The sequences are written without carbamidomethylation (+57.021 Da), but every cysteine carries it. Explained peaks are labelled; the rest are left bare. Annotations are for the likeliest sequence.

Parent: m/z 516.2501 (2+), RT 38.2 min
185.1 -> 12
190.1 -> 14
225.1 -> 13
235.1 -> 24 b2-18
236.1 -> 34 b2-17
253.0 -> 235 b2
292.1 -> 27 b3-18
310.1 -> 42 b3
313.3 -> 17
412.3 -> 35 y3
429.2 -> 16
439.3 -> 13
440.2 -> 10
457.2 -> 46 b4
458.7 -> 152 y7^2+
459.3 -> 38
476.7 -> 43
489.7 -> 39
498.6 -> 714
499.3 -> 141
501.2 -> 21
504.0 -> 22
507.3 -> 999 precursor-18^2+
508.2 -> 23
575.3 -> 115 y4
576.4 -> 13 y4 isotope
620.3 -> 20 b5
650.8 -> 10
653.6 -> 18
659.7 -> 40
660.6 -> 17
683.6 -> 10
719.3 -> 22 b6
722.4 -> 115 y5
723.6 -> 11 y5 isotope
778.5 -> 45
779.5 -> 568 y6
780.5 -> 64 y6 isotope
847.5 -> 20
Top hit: DHGFYVQR(+10.01)
Posterior probability: 99%
PTMs: a heavy SILAC label on R8; Chemical formula: C40[13C]6H64N10[15N]4O13; Theoretical neutral mass: 1030.4860 Da; Precursor mass error: -0.3 ppm; Bonds covered: 6 of 7; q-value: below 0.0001; Protein's organism: Staphylococcus aureus; Neutral mass: 1030.486 Da; Order not shown by the fragments: Q7-R8

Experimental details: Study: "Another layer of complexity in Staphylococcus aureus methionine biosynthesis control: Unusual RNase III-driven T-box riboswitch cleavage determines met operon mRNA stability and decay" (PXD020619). Sample species: Staphylococcus aureus subsp. aureus str. Newman. Protease used: trypsin. Which fragmentation method? CID. Fragment masses are of low resolution, good to about 0.5 m/z.